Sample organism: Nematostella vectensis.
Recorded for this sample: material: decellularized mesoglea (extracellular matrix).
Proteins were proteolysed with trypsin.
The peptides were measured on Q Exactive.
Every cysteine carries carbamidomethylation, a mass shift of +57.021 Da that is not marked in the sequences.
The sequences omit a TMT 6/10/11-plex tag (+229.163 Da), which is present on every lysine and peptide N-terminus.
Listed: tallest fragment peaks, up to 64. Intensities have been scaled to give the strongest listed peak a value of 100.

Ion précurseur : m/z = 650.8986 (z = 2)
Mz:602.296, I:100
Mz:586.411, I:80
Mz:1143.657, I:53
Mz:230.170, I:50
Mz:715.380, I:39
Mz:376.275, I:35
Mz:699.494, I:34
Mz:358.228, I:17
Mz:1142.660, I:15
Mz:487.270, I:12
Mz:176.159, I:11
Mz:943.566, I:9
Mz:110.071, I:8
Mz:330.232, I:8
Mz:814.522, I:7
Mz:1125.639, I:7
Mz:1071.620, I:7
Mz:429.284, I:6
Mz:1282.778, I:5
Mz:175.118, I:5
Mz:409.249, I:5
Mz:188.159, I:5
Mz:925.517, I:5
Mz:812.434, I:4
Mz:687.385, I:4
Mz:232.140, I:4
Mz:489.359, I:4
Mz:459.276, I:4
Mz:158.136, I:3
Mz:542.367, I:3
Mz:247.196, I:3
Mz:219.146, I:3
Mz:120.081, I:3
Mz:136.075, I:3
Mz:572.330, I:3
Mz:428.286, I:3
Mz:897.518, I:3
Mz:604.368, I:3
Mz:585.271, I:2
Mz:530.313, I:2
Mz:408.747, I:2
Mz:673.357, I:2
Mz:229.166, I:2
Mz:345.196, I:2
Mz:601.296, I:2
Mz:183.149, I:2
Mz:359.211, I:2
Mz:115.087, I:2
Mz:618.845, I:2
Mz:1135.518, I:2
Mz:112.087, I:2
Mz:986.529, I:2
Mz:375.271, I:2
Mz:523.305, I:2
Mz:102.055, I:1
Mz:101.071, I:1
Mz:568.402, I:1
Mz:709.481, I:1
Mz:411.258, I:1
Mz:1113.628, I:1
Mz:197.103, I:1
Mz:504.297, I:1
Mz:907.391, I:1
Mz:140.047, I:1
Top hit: QEDIPLK - 99%
PTMs: only the fixed ones | Precursor mass error: +1.7 ppm | Bond coverage: 6 of 6 | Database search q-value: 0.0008 | Measured neutral mass: 1299.783 Da | Order not fixed by the main ion series: none
Marked peaks: imm. Q (101.071), imm. E (102.055), whole tag (230.170), a1 (330.232), b1 (358.228), y1 (376.275), a2 (459.276), b2 (487.270), y2 (489.359), y3-H2O (568.402), b3-NH3 (585.271), y3 (586.411), b3 (602.296), a4 (687.385), y4 (699.494), b4 (715.380), b5 (812.434), y5 (814.522), a6 (897.518), b6 (925.517), y6 (943.566)